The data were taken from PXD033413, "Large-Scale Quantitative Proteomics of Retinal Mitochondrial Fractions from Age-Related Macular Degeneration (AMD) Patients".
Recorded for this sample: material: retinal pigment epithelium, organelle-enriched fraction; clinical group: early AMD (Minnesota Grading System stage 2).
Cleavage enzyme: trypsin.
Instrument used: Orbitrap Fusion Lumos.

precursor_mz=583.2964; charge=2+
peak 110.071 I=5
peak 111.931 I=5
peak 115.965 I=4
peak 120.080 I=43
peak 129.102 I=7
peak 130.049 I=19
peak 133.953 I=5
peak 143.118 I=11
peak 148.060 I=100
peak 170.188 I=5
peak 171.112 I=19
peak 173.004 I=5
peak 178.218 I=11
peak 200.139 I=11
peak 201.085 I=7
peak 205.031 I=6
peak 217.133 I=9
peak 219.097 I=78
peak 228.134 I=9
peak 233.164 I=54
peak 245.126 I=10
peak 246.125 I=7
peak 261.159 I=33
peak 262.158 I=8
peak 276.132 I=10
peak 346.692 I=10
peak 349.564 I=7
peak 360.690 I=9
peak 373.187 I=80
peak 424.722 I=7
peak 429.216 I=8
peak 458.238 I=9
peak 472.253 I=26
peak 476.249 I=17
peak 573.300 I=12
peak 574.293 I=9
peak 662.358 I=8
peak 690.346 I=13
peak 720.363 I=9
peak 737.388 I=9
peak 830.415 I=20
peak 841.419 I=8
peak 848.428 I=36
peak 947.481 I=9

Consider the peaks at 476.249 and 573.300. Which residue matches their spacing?
Here the gap is 97.051, a match for proline (P) with its residue mass of 97.053.

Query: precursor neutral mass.
1164.578 Da, obtained as 2 × (m/z − 1.00728).

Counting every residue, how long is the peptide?
Its length is 10 residues.

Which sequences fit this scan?
FLSQPFQVAE, firm

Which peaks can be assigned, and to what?
y1 148.060; y2 219.097; y6 690.346; b2 261.159; b4 476.249; b5 573.300; b6 720.363; b7 848.428; y1-H2O 130.049; y2-H2O 201.085; b4-H2O 458.238; b7-H2O 830.415; a2 233.164; precursor-H2O++ 574.293; int(VA-CO) 143.118; int(VA) 171.112; int(QV-CO) 200.139; int(PF-CO) 217.133; int(QV) 228.134; int(PF) 245.126; int(FQ) 276.132; int(QPF) 373.187; int(PFQV) 472.253; F immonium 120.080

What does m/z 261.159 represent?
The signal at m/z 261.159 is annotated b2: the first 2 residues (FL), charge 1+.

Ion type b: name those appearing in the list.
b2, b4, b5, b6 and b7.

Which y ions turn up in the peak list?
y1, y2 and y6.

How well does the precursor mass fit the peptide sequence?
Error in ppm: -2.8 (calculated m/z 583.2980).